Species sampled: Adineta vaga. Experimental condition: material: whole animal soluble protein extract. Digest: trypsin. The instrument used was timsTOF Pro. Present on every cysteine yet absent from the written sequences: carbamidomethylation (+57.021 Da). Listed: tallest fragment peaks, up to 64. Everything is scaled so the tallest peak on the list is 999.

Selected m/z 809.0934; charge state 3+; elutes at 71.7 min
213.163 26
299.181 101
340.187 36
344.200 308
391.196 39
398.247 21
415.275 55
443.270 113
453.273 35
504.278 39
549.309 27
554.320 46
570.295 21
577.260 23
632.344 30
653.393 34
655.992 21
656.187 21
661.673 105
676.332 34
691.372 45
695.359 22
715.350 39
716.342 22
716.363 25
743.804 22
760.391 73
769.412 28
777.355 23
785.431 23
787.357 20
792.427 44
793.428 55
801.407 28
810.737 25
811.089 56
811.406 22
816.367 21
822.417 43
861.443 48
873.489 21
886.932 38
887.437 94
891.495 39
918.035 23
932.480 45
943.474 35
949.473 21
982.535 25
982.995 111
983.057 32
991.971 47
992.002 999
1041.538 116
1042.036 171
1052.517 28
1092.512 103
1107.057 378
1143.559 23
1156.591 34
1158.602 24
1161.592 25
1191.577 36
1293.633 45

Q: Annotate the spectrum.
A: 391.196 is y3 +SER, 504.278 is y4 +I, 632.344 is y5 +Q, 760.391 is y6 +Q, 861.443 is y7 +T, 932.480 is y8 +A, 1092.512 is y9 +C, 1191.577 is y10 +V, 715.350 is y12++ +HT, 822.417 is y14++ +LT, 886.932 is y15++ +E, 943.474 is y16++ +I, 992.002 is y17++ +P, 1041.538 is y18++ +V, 1107.057 is y19++ +M, 1156.591 is y20++ +V, 213.163 is b2 +LV, 344.200 is b3 +M, 443.270 is b4 +V, 982.995 is y17-H2O++, 415.275 is a4, 340.187 is internal-PIE, 453.273 is internal-PIEL, 554.320 is internal-PIELT, 1042.036 is y18++ isotope

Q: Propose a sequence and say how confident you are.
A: {"LVMVPIELTHTVCATQQISER": 0.99}

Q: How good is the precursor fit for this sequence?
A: The calculated value is m/z 809.0908, and the resulting error is +3.2 ppm.

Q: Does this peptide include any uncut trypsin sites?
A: There are none.